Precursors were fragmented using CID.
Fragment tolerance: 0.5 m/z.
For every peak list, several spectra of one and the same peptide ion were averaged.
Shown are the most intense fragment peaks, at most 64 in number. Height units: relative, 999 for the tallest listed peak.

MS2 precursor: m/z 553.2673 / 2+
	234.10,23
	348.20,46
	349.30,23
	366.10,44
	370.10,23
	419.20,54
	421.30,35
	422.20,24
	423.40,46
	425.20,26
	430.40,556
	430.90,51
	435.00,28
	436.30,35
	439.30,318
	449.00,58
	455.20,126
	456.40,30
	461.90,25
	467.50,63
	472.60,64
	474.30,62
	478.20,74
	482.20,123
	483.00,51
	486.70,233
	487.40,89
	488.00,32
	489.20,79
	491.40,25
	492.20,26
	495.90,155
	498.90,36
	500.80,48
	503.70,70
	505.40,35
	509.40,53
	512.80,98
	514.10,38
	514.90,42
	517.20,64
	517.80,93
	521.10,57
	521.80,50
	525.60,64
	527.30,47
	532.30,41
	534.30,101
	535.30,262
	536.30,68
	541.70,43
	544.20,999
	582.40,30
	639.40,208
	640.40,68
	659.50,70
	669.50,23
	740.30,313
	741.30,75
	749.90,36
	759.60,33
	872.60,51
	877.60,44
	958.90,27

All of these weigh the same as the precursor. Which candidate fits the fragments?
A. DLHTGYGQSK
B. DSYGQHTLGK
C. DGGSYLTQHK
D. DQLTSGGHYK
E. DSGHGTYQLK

A: DLHTGYGQSK.

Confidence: 0.99
Peak labels: 234.10 y2, 348.20 b3-H2O, 366.10 b3, 419.20 y4, 430.40 y8-H2O^2, 439.30 y8^2 or a4, 495.90 y9^2, 544.20 p-H2O^2, 582.40 y5, 639.40 y6, 640.40 y6 isotope, 669.50 b6-H2O, 740.30 y7, 741.30 y7 isotope, 872.60 b8, 877.60 y8